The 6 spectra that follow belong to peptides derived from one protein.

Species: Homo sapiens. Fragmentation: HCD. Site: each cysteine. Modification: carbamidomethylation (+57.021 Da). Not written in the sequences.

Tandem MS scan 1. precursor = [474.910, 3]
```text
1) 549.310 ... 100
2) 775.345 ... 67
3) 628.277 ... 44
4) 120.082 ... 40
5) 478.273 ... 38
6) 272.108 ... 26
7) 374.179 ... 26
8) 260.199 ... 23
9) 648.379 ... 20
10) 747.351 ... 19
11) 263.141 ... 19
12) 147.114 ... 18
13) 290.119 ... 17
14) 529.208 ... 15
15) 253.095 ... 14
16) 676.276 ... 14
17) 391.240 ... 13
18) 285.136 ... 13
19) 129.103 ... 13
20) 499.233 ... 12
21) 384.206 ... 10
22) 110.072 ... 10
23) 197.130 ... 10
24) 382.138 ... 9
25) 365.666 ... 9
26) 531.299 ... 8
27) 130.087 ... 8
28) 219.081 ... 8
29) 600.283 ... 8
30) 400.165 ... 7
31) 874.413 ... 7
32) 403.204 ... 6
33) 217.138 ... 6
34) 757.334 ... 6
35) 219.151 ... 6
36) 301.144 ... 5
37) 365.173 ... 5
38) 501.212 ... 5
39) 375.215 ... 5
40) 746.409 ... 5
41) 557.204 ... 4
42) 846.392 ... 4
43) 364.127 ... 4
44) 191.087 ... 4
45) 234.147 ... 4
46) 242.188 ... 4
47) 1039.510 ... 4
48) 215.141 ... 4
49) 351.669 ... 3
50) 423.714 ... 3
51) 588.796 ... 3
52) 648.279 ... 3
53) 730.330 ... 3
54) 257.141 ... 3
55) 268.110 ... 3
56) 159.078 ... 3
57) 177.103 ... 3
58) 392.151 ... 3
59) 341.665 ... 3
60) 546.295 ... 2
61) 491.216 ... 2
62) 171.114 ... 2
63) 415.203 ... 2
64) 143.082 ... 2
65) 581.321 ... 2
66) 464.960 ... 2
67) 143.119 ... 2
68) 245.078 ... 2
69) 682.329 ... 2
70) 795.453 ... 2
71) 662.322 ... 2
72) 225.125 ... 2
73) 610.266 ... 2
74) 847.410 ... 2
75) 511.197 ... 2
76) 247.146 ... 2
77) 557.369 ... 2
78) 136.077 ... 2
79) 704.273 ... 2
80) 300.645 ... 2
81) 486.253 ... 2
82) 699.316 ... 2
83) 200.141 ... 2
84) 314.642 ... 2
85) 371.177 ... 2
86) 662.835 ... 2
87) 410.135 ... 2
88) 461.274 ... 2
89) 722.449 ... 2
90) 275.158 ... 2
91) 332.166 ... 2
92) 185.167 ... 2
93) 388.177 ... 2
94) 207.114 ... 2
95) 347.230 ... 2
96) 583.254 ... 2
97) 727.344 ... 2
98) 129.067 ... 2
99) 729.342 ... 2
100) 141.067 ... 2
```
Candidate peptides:
* VFHDEFVASMIK	firm
Fragment assignments:
ion	m/z
y(5)	549.310
b(6)	775.345
b(5)	628.277
immonium F	120.082
y(4)	478.273
ASM-H2O internal	272.108
y(2)	260.199
y(6)	648.379
a(6)	747.351
y(1)	147.114
ASM internal	290.119
FHDE internal	529.208
HD internal	253.095
y(3)	391.240
FH internal	285.136
y(1)-H2O	129.103
b(4)	499.233
b(3)	384.206
immonium H	110.072
HDE internal	382.138
y(5)-H2O	531.299
y(1)-NH3	130.087
SM internal	219.081
a(5)	600.283
FHD internal	400.165
b(7)	874.413
ASMI internal	403.204
b(6)-H2O	757.334
a(2)	219.151
HDE-H2O internal	364.127
SM-CO internal	191.087
y(2)-H2O	242.188
y(9)	1039.510
y(10)^2	588.796
FH-CO internal	257.141
AS internal	159.078
DEF internal	392.151
DEFV internal	491.216
VA internal	171.114
VA-CO internal	143.119
DE internal	245.078
y(7)	795.453
y(11)^2	662.322
b(5)-H2O	610.266
b(2)	247.146
b(5)^2	314.642
y(5)^2	275.158
SMI internal	332.166
b(6)^2	388.177
AS-H2O internal	141.067

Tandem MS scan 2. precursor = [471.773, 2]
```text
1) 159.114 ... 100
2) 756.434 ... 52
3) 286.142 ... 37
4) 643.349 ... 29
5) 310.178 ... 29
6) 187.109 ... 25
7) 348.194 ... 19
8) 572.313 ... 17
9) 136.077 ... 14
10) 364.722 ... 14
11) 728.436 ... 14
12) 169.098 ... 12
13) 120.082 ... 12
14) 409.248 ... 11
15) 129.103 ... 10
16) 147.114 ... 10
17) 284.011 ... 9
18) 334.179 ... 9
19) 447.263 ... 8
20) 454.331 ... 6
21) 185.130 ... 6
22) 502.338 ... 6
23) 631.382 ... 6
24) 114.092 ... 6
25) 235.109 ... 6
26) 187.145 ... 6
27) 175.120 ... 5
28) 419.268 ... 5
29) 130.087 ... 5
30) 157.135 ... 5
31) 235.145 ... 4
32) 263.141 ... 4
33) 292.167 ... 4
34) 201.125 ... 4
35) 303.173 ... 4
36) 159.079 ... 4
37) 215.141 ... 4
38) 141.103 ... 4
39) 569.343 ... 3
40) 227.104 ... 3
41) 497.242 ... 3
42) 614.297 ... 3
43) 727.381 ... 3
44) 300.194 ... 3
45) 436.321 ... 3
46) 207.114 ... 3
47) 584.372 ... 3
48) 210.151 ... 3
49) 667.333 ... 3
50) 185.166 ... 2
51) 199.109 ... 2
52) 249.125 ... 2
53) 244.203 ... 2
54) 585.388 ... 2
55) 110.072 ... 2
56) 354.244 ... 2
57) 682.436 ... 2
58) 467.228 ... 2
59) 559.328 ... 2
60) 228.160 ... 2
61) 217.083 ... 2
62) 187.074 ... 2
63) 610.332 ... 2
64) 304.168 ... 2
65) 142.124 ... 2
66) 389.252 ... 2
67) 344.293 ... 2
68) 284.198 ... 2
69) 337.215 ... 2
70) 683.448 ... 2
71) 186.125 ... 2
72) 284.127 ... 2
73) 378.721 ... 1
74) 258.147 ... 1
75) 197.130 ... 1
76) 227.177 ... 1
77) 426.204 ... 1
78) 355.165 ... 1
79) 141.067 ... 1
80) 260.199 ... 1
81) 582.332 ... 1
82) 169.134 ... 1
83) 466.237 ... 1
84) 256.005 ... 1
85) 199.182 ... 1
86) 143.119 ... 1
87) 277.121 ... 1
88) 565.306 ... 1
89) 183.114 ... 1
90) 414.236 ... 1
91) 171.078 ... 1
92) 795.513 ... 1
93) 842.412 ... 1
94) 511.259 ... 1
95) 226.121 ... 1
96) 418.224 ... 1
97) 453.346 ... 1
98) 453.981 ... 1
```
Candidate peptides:
* SVIAYVYK	firm
Fragment assignments:
ion	m/z
a(2)	159.114
y(6)	756.434
y(5)	643.349
y(2)	310.178
b(2)	187.109
IAY internal	348.194
y(4)	572.313
immonium Y	136.077
b(2)-H2O	169.098
y(3)	409.248
y(1)-H2O	129.103
y(1)	147.114
AYV internal	334.179
VIAY internal	447.263
IA internal	185.130
AY internal	235.109
y(1)-NH3	130.087
IA-CO internal	157.135
YV-CO internal	235.145
YV internal	263.141
y(2)-H2O	292.167
AYVY internal	497.242
b(3)	300.194
AY-CO internal	207.114
VIA internal	284.198
y(6)^2	378.721
YVY internal	426.204

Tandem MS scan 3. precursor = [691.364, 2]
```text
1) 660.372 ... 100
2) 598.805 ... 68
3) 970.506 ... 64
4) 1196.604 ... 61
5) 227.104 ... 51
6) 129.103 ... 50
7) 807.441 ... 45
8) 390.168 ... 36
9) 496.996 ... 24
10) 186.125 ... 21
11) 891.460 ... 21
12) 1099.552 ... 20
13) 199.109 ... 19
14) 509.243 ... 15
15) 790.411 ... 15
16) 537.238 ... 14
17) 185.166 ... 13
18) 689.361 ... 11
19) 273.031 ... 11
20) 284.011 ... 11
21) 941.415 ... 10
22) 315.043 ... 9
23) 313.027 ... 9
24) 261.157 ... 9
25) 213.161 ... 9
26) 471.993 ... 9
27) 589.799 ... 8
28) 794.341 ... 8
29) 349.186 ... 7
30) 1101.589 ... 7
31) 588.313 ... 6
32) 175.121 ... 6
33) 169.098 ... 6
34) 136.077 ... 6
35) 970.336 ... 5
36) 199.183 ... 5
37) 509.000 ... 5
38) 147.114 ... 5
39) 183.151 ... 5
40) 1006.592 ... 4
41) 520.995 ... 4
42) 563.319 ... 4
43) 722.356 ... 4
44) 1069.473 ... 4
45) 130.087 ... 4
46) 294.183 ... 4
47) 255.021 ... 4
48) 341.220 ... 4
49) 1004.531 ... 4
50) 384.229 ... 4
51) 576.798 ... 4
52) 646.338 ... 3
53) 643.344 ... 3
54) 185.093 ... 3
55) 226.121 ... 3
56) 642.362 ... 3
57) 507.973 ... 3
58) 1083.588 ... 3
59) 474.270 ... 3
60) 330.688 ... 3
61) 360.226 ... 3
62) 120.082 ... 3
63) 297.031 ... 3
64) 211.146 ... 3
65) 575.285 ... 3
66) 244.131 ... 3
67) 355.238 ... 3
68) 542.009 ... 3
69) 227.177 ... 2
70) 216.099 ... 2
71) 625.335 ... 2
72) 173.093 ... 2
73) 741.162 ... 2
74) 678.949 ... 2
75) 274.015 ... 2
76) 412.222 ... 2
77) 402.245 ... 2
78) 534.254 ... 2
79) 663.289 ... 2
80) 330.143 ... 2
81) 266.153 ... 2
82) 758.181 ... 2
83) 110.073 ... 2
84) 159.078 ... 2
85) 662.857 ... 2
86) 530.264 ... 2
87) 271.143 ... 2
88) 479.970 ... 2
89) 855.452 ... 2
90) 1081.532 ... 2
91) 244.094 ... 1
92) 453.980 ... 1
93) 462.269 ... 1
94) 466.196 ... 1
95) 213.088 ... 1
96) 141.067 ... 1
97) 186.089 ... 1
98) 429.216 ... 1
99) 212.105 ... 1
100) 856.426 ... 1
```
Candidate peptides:
* GKPEYFPTISSR	firm
Fragment assignments:
ion	m/z
y(6)	660.372
y(10)^2	598.805
y(8)	970.506
y(10)	1196.604
PE internal	227.104
y(7)	807.441
PEY internal	390.168
b(2)	186.125
y(9)	1099.552
PT internal	199.109
YFPT internal	509.243
y(7)-NH3	790.411
PEYF internal	537.238
y(10)-H2O^2	589.799
y(3)	349.186
y(1)	175.121
b(2)-NH3	169.098
immonium Y	136.077
y(5)	563.319
b(6)	722.356
a(4)	384.229
y(6)-NH3	643.344
y(6)-H2O	642.362
y(6)^2	330.688
immonium F	120.082
b(5)	575.285
b(4)	412.222
b(3)-NH3	266.153
y(11)^2	662.857
y(9)-H2O	1081.532
y(4)	462.269

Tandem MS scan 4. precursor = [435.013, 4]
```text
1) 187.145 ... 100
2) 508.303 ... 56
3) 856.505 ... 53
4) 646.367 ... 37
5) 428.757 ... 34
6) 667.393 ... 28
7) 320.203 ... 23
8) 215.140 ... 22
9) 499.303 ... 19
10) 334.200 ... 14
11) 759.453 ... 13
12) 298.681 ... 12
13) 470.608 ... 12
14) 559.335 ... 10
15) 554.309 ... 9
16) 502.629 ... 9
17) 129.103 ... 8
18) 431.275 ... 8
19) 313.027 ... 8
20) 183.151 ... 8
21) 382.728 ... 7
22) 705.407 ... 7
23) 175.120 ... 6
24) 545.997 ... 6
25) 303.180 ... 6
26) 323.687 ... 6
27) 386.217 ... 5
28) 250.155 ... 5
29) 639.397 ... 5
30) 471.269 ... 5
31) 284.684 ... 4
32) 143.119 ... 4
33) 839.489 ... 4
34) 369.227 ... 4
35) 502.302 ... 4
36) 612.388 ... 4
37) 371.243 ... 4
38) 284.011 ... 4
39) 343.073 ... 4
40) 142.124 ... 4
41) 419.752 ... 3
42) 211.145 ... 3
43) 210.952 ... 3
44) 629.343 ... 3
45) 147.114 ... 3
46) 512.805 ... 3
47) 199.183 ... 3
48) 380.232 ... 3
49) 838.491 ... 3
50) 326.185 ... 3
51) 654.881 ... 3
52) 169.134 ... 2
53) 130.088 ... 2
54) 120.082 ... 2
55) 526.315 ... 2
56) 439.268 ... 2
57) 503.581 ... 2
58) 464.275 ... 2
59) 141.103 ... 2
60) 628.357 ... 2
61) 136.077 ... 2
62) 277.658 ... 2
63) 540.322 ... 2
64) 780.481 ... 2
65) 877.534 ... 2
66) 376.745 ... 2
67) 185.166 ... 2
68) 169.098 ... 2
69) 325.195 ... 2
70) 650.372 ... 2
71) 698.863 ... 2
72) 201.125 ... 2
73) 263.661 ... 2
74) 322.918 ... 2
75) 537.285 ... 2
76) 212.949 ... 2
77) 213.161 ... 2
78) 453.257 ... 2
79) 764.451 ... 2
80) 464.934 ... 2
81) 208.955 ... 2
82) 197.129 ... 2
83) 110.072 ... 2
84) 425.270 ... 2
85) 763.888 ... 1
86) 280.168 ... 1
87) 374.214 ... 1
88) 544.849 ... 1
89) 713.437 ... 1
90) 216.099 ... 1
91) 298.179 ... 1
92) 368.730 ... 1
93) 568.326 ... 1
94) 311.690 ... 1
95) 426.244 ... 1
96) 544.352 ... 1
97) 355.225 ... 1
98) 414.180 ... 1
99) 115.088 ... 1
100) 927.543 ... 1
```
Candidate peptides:
* TLLTRQPAPLSQKQR	firm
Fragment assignments:
ion	m/z
a(2)	187.145
y(13)^3	508.303
y(7)	856.505
y(5)	646.367
y(7)^2	428.757
b(2)	215.140
LTRQ internal	499.303
y(6)	759.453
y(12)^3	470.608
y(4)	559.335
y(3)	431.275
PL-CO internal	183.151
y(12)^2	705.407
y(1)	175.120
y(14)^3	545.997
y(2)	303.180
y(5)^2	323.687
TRQ internal	386.217
LTR internal	371.243
y(7)-H2O^2	419.752
PL internal	211.145
y(5)-NH3	629.343
y(9)^2	512.805
y(6)^2	380.232
y(7)-H2O	838.491
y(11)^2	654.881
y(8)^2	464.275
PA-CO internal	141.103
y(5)-H2O	628.357
PA internal	169.098
LS internal	201.125
RQPA internal	453.257
b(2)-H2O	197.129
y(4)^2	280.168
b(6)	713.437
SQ internal	216.099
PLS internal	298.179
y(8)	927.543

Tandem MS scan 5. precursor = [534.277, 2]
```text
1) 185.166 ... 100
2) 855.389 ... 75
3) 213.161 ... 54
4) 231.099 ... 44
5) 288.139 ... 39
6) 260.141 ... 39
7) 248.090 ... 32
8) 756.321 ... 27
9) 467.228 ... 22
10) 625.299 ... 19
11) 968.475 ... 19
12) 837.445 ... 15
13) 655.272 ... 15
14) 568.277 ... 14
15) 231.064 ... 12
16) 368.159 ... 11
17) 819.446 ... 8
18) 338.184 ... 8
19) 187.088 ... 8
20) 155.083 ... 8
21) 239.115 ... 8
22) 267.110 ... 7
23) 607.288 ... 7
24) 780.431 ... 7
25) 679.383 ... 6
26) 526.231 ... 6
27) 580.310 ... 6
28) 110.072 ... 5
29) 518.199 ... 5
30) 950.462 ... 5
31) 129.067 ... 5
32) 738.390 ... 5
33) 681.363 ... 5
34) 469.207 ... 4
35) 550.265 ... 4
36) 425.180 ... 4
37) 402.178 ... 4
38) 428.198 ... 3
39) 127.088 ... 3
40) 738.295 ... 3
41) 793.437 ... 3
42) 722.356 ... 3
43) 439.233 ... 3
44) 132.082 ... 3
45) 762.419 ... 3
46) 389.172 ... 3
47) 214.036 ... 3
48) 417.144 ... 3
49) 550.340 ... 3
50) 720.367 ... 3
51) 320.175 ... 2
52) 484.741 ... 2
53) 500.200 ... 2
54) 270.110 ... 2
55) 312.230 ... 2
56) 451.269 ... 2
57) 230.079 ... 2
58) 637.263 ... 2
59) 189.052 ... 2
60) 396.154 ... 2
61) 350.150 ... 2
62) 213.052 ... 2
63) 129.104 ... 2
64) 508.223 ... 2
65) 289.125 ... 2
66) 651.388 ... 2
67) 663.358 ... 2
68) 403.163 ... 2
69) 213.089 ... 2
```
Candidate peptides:
* VLVTHETGPD	firm
Fragment assignments:
ion	m/z
a(2)	185.166
y(8)	855.389
b(2)	213.161
y(2)	231.099
y(7)	756.321
VTHE internal	467.228
y(9)	968.475
b(8)	837.445
y(6)	655.272
THE internal	368.159
b(8)-H2O	819.446
VTH internal	338.184
GP internal	155.083
TH internal	239.115
HE internal	267.110
b(7)	780.431
b(6)	679.383
immonium H	110.072
y(9)-H2O	950.462
THET internal	469.207
HETG internal	425.180
y(8)^2	428.198
GP-CO internal	127.088
b(7)-H2O	762.419
y(4)	389.172
b(5)	550.340
VTH-H2O internal	320.175
y(9)^2	484.741
y(5)-H2O	500.200
y(3)-H2O	270.110
b(3)	312.230
LVTH internal	451.269
y(6)-H2O	637.263
THE-H2O internal	350.150
a(6)	651.388
y(2)-H2O	213.089

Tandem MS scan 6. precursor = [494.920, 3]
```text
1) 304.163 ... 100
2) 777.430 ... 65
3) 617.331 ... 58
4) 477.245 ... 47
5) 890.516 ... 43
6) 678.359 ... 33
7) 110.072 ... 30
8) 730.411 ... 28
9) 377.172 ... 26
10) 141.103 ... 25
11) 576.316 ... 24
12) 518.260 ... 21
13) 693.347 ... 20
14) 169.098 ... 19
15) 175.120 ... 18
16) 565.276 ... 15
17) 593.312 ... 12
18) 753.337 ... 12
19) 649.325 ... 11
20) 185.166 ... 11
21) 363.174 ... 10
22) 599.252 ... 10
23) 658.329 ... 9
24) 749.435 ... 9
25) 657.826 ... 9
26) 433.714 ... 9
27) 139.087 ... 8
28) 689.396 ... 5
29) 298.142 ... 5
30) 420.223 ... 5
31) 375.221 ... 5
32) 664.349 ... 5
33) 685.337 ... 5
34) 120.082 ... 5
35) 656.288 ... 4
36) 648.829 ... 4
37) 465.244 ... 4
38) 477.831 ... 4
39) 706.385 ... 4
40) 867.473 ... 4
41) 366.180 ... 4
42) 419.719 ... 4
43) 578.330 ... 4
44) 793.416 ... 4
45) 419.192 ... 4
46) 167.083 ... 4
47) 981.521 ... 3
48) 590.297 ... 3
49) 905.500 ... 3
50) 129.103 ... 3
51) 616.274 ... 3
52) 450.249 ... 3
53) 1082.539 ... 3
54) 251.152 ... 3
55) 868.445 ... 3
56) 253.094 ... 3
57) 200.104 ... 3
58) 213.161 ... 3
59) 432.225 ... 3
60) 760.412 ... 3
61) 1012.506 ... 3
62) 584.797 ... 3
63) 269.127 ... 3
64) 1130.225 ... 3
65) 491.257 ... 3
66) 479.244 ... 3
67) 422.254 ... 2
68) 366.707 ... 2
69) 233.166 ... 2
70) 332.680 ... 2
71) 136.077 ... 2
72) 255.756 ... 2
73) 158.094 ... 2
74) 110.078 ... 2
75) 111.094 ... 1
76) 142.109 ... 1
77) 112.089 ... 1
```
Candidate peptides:
* PAEGFNHLVVDER	firm
Fragment assignments:
ion	m/z
y(2)	304.163
y(5)	617.331
immonium H	110.072
y(6)	730.411
b(7)^2	377.172
a(2)	141.103
y(4)	518.260
y(12)^2	693.347
b(2)	169.098
y(1)	175.120
y(10)^2	593.312
b(7)	753.337
LV-CO internal	185.166
b(6)-NH3	599.252
y(11)^2 isotope	658.329
y(11)^2	657.826
b(8)^2	433.714
b(3)	298.142
immonium F	120.082
y(11)-H2O^2	648.829
y(7)	867.473
y(3)	419.192
y(8)	981.521
b(11)^2	590.297
b(6)	616.274
HL internal	251.152
LV internal	213.161
y(10)-NH3^2	584.797
y(8)^2	491.257
y(1)-NH3	158.094
a(2) isotope	142.109
immonium R-NH3	112.089

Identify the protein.
Plexin-A4 (PLXNA4, Q9HCM2).